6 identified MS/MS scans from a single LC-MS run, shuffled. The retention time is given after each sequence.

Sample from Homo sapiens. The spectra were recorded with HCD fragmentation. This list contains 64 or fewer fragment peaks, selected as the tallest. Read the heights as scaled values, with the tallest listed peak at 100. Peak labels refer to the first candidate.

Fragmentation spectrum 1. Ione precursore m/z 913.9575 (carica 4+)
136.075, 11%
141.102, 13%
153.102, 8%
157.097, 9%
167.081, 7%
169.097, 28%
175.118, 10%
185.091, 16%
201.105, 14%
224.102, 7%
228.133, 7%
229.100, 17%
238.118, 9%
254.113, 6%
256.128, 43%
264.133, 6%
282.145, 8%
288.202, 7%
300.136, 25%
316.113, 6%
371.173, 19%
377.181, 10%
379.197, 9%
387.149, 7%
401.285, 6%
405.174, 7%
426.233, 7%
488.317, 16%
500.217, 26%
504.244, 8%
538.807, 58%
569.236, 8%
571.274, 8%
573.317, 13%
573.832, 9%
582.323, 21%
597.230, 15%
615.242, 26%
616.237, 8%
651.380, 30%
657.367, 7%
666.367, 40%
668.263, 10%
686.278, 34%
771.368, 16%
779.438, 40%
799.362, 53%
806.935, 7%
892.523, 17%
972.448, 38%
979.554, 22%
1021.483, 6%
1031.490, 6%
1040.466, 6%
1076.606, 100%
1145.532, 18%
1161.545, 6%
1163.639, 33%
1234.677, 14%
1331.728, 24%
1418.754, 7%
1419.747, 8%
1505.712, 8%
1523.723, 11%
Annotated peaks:
175.118  y1+
288.202  y2+
401.285  y3+
488.317  y4+
651.380  y5+
779.438  y6+
892.523  y7+
979.554  y8+
1076.606  y9+
538.807  y9++
1163.639  y10+
582.323  y10++
1234.677  y11+
1331.728  y12+
666.367  y12++
1418.754  y13+
806.935  y15++
229.100  b2+
300.136  b3+
371.173  b4+
500.217  b5+
615.242  b6+
686.278  b7+
799.362  b8+
1040.466  b11+
972.448  b20++
1161.545  b24++
573.317  y10-H2O++
657.367  y12-H2O++
597.230  b6-H2O+
668.263  b7-H2O+
201.105  a2+
771.368  a8+
141.102  internal-PA-CO
157.097  internal-VG
167.081  internal-PS-H2O
169.097  internal-PA
185.091  internal-PS
238.118  internal-SPA-H2O
256.128  internal-SPA
264.133  internal-PPS-H2O
282.145  internal-PPS
316.113  internal-AED
379.197  internal-PPPS
387.149  internal-AAED
405.174  internal-PSGY
426.233  internal-PSIQ
504.244  internal-PSGYV
136.075  Y immonium
1419.747  y13+ isotope
Sequence: PMAAEDALPSGYVSFGHVGGPPPSPASPSIQYSILR
Reliability: firm, 99%
tR = 61.6 min

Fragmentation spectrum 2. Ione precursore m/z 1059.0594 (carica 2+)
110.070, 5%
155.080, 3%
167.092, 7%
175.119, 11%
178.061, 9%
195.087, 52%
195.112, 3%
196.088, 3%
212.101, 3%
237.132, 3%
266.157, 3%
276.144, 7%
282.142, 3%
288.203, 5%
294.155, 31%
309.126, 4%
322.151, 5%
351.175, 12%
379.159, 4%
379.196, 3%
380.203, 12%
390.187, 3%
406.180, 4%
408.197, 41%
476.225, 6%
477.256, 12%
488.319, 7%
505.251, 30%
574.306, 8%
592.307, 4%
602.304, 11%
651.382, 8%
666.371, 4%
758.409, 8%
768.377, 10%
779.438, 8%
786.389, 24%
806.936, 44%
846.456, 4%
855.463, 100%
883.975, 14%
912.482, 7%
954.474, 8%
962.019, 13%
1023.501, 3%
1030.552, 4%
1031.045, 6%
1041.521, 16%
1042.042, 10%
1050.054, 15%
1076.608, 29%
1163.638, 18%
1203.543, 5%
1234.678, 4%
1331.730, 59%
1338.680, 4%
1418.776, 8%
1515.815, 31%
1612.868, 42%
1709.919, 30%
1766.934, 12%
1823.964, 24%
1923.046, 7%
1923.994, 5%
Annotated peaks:
175.119  y1+
288.203  y2+
488.319  y4+
651.382  y5+
779.438  y6+
1076.608  y9+
1163.638  y10+
1234.678  y11+
1331.730  y12+
666.371  y12++
1515.815  y14+
758.409  y14++
1612.868  y15+
806.936  y15++
1709.919  y16+
855.463  y16++
1766.934  y17+
883.975  y17++
1823.964  y18+
912.482  y18++
1923.046  y19+
962.019  y19++
1030.552  y20++
195.087  b2+
294.155  b3+
351.175  b4+
408.197  b5+
505.251  b6+
602.304  b7+
786.389  b9+
954.474  b11+
1338.680  b15+
846.456  y16-H2O++
276.144  b3-H2O+
390.187  b5-H2O+
768.377  b9-H2O+
1023.501  b12-H2O+
167.092  a2+
266.157  a3+
380.203  a5+
477.256  a6+
574.306  a7+
1050.054  precursor-H2O++
155.080  internal-GP
195.112  internal-PP
212.101  internal-GGP
237.132  internal-HV
282.142  internal-PPS
379.159  internal-QYS
379.196  internal-PPPS
110.070  H immonium
1031.045  y20++ isotope
Sequence: GHVGGPPPSPASPSIQYSILR
Reliability: firm, 99%
tR = 46.2 min

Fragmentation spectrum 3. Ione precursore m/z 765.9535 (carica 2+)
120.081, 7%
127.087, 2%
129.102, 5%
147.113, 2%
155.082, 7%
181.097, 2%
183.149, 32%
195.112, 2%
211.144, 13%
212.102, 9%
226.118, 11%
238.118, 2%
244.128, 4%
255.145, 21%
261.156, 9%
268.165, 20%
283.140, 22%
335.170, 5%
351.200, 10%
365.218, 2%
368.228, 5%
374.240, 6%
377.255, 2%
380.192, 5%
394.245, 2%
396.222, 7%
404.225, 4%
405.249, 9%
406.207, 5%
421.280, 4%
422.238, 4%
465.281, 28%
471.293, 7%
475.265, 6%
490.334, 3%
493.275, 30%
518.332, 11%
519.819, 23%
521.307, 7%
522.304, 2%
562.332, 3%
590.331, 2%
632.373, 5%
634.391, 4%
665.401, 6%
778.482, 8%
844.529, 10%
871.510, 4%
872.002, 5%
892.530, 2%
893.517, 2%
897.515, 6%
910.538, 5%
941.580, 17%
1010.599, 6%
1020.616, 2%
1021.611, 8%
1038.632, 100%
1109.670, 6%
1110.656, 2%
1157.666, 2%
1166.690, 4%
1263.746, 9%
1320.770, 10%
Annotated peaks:
147.113  y1+
261.156  y2+
374.240  y3+
521.307  y4+
634.391  y5+
844.529  y7+
941.580  y8+
471.293  y8++
1038.632  y9+
519.819  y9++
1109.670  y10+
1166.690  y11+
1263.746  y12+
632.373  y12++
1320.770  y13+
211.144  b2+
268.165  b3+
365.218  b4+
422.238  b5+
493.275  b6+
590.331  b7+
897.515  b10+
1010.599  b11+
1157.666  b12+
129.102  y1-H2O+
244.128  y2-NH3+
1021.611  y9-NH3+
404.225  b5-H2O+
475.265  b6-H2O+
183.149  a2+
394.245  a5+
465.281  a6+
562.332  a7+
127.087  internal-GP-CO
155.082  internal-GP
195.112  internal-PP
212.102  internal-GPG
226.118  internal-PGA
283.140  internal-GPGA
405.249  internal-PPPL
421.280  internal-PPLL
518.332  internal-PPPLL
665.401  internal-PPPLLF
120.081  F immonium
Sequence: PLGPGAPPPLLFLNK
Reliability: firm, 99%
tR = 62.0 min

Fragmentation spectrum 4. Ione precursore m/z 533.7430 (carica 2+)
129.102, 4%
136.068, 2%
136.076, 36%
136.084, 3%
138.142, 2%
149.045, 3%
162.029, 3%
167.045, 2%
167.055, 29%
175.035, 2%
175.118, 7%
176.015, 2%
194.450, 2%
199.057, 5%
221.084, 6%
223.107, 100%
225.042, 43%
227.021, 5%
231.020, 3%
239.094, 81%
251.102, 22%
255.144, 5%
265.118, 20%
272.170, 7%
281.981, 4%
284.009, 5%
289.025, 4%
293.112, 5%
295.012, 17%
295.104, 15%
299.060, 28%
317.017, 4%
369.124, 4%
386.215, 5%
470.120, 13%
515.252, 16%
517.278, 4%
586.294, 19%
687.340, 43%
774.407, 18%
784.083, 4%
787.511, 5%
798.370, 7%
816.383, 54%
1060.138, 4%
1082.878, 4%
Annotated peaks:
175.118  y1+
272.170  y2+
386.215  y3+
515.252  y4+
586.294  y5+
687.340  y6+
816.383  y7+
251.102  b2+
255.144  y2-NH3+
798.370  y7-H2O+
223.107  a2+
265.118  internal-YE-CO
293.112  internal-YE
136.076  Y immonium
Sequence: SYETAENPR
Reliability: firm, 99%
tR = 24.4 min

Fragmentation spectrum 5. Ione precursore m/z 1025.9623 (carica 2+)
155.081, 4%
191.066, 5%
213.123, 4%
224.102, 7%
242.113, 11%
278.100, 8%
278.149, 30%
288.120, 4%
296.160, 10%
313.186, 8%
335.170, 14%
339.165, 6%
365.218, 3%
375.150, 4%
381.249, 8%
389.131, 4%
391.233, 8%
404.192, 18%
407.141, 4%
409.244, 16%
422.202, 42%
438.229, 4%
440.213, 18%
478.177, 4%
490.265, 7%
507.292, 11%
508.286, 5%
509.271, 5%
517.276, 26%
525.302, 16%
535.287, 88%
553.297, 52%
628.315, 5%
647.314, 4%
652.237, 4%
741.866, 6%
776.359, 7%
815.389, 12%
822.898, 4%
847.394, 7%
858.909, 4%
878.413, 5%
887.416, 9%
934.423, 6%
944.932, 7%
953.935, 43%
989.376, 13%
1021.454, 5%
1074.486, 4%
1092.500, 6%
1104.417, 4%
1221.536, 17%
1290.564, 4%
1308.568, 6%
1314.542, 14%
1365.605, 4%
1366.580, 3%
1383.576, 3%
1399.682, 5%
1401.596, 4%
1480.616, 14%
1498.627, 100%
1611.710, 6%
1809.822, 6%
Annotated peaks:
191.066  y2+
278.100  y3+
407.141  y4+
478.177  y5+
652.237  y7+
989.376  y10+
1314.542  y13+
1498.627  y15+
1611.710  y16+
1809.822  y18+
953.935  y19++
242.113  b3+
339.165  b4+
440.213  b5+
553.297  b6+
1399.682  b14+
822.898  b17++
887.416  b18++
389.131  y4-H2O+
1480.616  y15-H2O+
944.932  y19-H2O++
224.102  b3-H2O+
422.202  b5-H2O+
535.287  b6-H2O+
878.413  b18-H2O++
525.302  a6+
155.081  internal-GP
278.149  internal-PPT-H2O
288.120  internal-EAS
296.160  internal-PPT
375.150  internal-EASS
409.244  internal-PPTI
647.314  internal-PSPLDH
Sequence: SGPPTIPSPLDHEASSAESGD
Reliability: firm, 99%
tR = 44.1 min

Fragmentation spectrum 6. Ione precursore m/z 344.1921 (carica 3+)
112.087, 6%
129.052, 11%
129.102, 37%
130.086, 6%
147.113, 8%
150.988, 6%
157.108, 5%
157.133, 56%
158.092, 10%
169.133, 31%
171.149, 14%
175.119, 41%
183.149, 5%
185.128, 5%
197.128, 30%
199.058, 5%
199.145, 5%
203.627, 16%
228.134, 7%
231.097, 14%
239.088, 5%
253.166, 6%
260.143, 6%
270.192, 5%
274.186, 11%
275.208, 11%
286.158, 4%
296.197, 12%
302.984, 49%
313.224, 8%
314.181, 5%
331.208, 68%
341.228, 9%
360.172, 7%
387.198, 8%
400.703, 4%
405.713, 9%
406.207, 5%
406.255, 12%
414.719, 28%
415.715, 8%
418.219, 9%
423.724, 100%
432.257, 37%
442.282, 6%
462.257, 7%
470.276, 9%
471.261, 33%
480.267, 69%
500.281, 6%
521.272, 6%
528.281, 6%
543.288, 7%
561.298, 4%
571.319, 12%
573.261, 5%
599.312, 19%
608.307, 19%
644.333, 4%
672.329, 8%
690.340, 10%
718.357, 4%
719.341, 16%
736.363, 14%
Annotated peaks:
175.119  y1+
274.186  y2+
331.208  y3+
432.257  y4+
561.298  y5+
690.340  y6+
423.724  y7++
480.267  y8++
185.128  b2+
341.228  b3+
470.276  b4+
599.312  b5+
157.108  y1-H2O+
158.092  y1-NH3+
314.181  y3-NH3+
543.288  y5-H2O+
672.329  y6-H2O+
414.719  y7-H2O++
471.261  y8-H2O++
157.133  a2+
571.319  a5+
231.097  internal-ET
270.192  internal-IR
528.281  internal-IREE
112.087  R-NH3 immonium
Sequence: AIREETGVR
Reliability: firm, 99%
tR = 23.8 min